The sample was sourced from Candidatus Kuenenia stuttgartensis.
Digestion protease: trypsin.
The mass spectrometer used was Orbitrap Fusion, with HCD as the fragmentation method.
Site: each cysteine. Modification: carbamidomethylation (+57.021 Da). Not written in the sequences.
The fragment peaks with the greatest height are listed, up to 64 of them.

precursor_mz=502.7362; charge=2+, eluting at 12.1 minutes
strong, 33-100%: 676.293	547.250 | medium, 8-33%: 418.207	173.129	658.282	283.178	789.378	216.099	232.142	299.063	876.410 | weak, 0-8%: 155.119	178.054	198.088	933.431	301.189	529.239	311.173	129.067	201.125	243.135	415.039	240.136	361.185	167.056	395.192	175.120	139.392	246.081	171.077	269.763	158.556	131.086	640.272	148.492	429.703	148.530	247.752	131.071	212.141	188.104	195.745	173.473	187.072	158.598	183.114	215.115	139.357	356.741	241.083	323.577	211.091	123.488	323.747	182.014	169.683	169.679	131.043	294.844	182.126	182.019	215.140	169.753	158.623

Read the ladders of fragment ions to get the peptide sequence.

A precursor at m/z 502.7362 with charge 2+ means a neutral mass of 1003.458 Da.

Reading the y ions from the C-terminus, with water plus a proton (19.018) as the start:
y1 175.120: +156.102 = R
y2 232.142: +57.022 = G
y3 361.185: +129.043 = E
y4 418.207: +57.022 = G
y5 547.250: +129.043 = E
y6 676.293: +129.043 = E
y7 789.378: +113.085 = L/I
y8 876.410: +87.032 = S
y9 933.431: +57.021 = G
Subtract the last y ion from the whole peptide (MH+): 71.03 = A

In the b series, reading runs from the N-terminus and begins at a proton (1.007):
b? 129.067: +128.060 = a gap that fits Q, or A + G (order open)
b? 216.099: +87.032 = S

Spectrum assigned to AGSIEEGEGR (calc. 1003.457 Da). The mass differences alone cannot distinguish L from I.

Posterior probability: 99%
Labelled peaks:
129.067: b2+
173.129: internal-SI-CO
175.120: y1+
183.114: internal-SI-H2O
187.072: internal-EG
188.104: a3+
198.088: b3-H2O+
201.125: internal-SI
215.115: y2-NH3+
215.140: internal-IE-CO
216.099: b3+
232.142: y2+
243.135: internal-IE
311.173: b4-H2O+
361.185: y3+
395.192: y7++
418.207: y4+
429.703: y8-H2O++
529.239: y5-H2O+
547.250: y5+
658.282: y6-H2O+
676.293: y6+
789.378: y7+
876.410: y8+
933.431: y9+